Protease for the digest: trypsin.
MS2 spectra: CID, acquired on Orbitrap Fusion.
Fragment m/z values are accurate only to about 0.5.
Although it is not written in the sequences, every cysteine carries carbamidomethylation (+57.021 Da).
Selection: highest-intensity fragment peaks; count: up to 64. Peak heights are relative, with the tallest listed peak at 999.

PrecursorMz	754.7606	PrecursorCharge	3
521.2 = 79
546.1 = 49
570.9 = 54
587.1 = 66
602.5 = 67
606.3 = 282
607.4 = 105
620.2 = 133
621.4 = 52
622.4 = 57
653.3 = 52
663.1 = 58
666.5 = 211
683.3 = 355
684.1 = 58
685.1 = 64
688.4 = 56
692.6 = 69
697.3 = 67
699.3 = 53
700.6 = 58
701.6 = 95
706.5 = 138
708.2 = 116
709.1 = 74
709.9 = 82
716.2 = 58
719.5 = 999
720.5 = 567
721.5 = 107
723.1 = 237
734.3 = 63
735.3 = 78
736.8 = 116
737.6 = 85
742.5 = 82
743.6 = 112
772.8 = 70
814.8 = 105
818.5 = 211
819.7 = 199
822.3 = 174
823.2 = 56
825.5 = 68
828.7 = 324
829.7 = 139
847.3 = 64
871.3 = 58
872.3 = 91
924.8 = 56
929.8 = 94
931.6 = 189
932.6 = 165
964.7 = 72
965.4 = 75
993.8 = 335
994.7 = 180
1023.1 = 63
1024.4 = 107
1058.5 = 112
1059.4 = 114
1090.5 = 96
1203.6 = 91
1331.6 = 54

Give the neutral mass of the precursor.
The value is 2261.260 Da, the product of (m/z − 1.00728) and 3.

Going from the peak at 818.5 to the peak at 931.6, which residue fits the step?
They sit 113.1 apart, and that matches leucine or isoleucine (L/I) (residue mass 113.1).

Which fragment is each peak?
622.4: y5
719.5: y6 +P
818.5: y7 +V
931.6: y8 +L
822.3: y14^2
993.8: y17^2 +EDV
521.2: b4
620.2: b5 +V
847.3: b7 +VQ
1090.5: b9 +KD
1203.6: b10 +I
602.5: b10^2
1331.6: b11 +Q
666.5: b11^2
723.1: b12^2 +L
1023.1: b17^2
1058.5: b18^2 or y18^2
720.5: y6+i

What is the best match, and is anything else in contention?
FEEDVVQKDIQLVPYKIAK (99%)